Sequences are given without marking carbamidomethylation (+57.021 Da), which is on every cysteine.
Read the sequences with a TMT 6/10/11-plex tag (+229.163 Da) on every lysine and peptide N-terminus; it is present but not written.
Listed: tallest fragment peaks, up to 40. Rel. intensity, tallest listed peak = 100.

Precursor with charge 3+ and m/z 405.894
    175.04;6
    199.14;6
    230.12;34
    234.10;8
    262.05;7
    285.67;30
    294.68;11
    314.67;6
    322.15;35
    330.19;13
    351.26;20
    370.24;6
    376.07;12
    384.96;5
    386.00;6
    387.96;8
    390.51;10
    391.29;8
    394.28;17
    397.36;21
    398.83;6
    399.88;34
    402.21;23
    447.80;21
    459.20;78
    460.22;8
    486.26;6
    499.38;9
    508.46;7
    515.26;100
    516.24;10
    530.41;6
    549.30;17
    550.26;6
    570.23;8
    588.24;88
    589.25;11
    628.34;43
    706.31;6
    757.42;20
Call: GDLLEHFR
P(correct): 99%
Modified residues: only the fixed ones
Chemical formula: C52[13C]4H87N14[15N]O15
Theoretical neutral mass: 1214.6611 Da
Explained intensity: 73%
Bonds covered: 6 of 7
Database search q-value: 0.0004
Taxon: Homo sapiens
Neutral mass: 1214.660 Da
Residues the ladder does not order: G1-D2
Assigned peaks:
    175.04;6 (y1)
    199.14;6 (unassigned)
    230.12;34 (y3^2)
    234.10;8 (unassigned)
    262.05;7 (unassigned)
    285.67;30 (unassigned)
    294.68;11 (y4^2)
    314.67;6 (b4^2)
    322.15;35 (y2)
    330.19;13 (unassigned)
    351.26;20 (y5^2)
    370.24;6 (b5-18^2)
    376.07;12 (unassigned)
    384.96;5 (unassigned)
    386.00;6 (unassigned)
    387.96;8 (unassigned)
    390.51;10 (unassigned)
    391.29;8 (unassigned)
    394.28;17 (unassigned)
    397.36;21 (unassigned)
    398.83;6 (y6-18^2)
    399.88;34 (prec-18^3)
    402.21;23 (b2)
    447.80;21 (b6^2)
    459.20;78 (y3)
    460.22;8 (y3 iso1)
    486.26;6 (unassigned)
    499.38;9 (unassigned)
    508.46;7 (unassigned)
    515.26;100 (b3)
    516.24;10 (b3 iso1)
    530.41;6 (unassigned)
    549.30;17 (unassigned)
    550.26;6 (unassigned)
    570.23;8 (y4-18)
    588.24;88 (y4)
    589.25;11 (y4 iso1)
    628.34;43 (b4)
    706.31;6 (unassigned)
    757.42;20 (b5)

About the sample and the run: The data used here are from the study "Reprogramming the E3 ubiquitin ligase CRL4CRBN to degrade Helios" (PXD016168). Organism(s): Homo sapiens. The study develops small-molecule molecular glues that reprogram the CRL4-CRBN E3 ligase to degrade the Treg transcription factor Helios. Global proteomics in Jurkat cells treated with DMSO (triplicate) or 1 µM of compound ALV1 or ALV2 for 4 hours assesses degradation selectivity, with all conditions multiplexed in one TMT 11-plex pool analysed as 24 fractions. Experimental condition: run type: fraction series; strain: Jurkat; material: cells; health: T-cell acute lymphoblastic leukemia cell line; time: 4 hours; tmt channels: vehicle (DMSO) x3, ALV1 1 µM, ALV2 1 µM; fraction: 1. Proteins were cut into peptides with trypsin. Fragmentation by CID; spectra measured on Orbitrap Fusion Lumos. Fragment masses are of low resolution, good to about 0.5 m/z.